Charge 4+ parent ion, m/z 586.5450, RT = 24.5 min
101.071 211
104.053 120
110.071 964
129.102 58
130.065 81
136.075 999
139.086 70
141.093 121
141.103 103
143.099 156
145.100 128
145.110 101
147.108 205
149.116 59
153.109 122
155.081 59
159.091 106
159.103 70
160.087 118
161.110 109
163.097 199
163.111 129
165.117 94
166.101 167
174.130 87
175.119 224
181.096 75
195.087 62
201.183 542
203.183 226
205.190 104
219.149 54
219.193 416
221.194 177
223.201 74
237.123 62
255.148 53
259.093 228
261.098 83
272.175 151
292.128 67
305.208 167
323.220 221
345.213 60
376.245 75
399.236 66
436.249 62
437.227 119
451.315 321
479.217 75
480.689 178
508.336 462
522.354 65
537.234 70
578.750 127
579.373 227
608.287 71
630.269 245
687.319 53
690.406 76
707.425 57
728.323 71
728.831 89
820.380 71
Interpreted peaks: {"451.315": "y1 +K[+304.2054]", "508.336": "y2 +G", "579.373": "y3 +A", "707.425": "y4 +Q", "437.227": "b3 +WLH", "608.287": "b5 +GN", "479.217": "b8++ +PDH", "630.269": "b11++ +MGN", "690.406": "y4-NH3", "728.323": "b13-H2O++", "272.175": "a2", "195.087": "internal HG", "292.128": "internal YQ", "101.071": "Imm-Q", "104.053": "Imm-M", "110.071": "Imm-H", "136.075": "Imm-Y", "159.091": "Imm-W", "305.208": "tag ion", "728.831": "b13-H2O++ isotope"}
Suggested sequence: WLHGNPDHMGNITYQAGK[+304.2054], 99%
Elemental formula: C97[13C]7H155N30[15N]O29S
Monoisotopic mass: 2342.1533 Da
Matched intensity: 45%

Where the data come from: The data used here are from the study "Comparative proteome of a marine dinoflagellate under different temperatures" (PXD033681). Source organism: Prorocentrum donghaiense. Trizol protein extraction, reduction/alkylation, trypsin digestion, C18 desalting, iTRAQ 8-plex labelling, high-pH reversed-phase fractionation, nano-LC-MS/MS on a Q Exactive. The sample: material: cells; medium: K medium in filtered seawater (30 psu); itraq mix: 19, 22, 25 and 28 °C, two biological replicates each. The proteins underwent trypsin digestion. The fragmentation method was HCD, and the measurements were made on Q Exactive.